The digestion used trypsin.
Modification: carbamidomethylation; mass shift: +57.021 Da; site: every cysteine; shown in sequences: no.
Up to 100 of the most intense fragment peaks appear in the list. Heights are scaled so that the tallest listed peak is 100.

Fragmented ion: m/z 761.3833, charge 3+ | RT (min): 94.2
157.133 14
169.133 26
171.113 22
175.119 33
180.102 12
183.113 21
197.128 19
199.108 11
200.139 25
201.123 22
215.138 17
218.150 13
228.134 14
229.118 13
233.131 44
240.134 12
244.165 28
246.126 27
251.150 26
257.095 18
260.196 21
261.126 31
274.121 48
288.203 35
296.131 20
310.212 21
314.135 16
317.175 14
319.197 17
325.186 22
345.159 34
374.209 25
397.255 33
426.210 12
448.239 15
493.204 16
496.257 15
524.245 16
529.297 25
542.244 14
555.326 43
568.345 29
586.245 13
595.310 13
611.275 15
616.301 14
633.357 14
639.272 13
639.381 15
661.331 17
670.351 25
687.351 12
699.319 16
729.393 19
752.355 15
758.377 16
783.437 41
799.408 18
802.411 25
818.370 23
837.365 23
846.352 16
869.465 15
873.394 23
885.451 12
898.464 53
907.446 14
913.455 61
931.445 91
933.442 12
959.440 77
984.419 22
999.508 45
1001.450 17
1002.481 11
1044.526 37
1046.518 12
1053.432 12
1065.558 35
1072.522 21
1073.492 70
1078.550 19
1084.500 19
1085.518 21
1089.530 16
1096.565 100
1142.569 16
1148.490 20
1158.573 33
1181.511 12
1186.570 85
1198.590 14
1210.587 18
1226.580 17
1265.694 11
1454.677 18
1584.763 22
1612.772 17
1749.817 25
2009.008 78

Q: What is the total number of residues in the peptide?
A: It contains 20 residues.

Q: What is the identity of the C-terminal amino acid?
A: Residue: lysine (K).

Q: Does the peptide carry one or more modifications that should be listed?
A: None.

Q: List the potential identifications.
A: ICGPDRPYINPTDLDSAHLK, 0.90

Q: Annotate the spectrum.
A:
246.126  a2
260.196  y2
274.121  b2
314.135  internal PTD
325.186  internal INP
374.209  internal PYI
397.255  y3
426.210  internal GPDR
542.244  internal PTDLD
555.326  y5
670.351  y6
699.319  b6
783.437  y7
898.464  y8
931.445  a8
959.440  b8
999.508  y9
1044.526  a9
1072.522  b9
1078.550  y10-18
1096.565  y10
1158.573  a10
1186.570  b10
1612.772  b14
2009.008  y18